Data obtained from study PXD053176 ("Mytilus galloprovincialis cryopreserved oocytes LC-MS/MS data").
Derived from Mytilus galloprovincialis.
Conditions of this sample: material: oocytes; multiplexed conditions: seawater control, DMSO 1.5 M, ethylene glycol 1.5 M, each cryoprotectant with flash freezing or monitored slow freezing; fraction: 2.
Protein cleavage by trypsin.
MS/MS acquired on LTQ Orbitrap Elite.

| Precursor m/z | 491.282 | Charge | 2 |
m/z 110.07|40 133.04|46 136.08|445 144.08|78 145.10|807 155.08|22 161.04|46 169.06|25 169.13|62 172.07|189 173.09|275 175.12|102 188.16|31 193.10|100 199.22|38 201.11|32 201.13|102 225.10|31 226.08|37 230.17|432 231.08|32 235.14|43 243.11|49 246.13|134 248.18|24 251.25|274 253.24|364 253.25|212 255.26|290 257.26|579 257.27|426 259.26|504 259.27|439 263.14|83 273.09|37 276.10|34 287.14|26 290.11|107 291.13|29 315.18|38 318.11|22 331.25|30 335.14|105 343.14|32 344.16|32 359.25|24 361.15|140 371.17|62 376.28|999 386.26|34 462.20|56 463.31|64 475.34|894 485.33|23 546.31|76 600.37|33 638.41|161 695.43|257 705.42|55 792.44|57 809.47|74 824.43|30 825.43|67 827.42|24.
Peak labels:
136.08,Imm-Y
144.08,int(NG-CO)
145.10,a2
155.08,b2-H2O
172.07,int(NG)
173.09,b2
230.17,whole tag
235.14,int(YV-CO)
243.11,int(ANG)
263.14,int(YV)
287.14,b3
335.14,int(NGY)
344.16,b4
359.25,y1-NH3
376.28,y1
475.34,y2
638.41,y3
695.43,y4
792.44,y5-NH3
809.47,y5
Shortlist:
1. TANGYVK[TMT6plex]	98%
PTMs: a TMT 6/10/11-plex tag on K7; Elemental formula: C41[13C]4H73N10[15N]O13; Theoretical neutral mass: 980.5494 Da; Share of listed intensity explained: 50%; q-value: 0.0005; Observed mass: 980.549 Da; Order taken from the database: T1-A2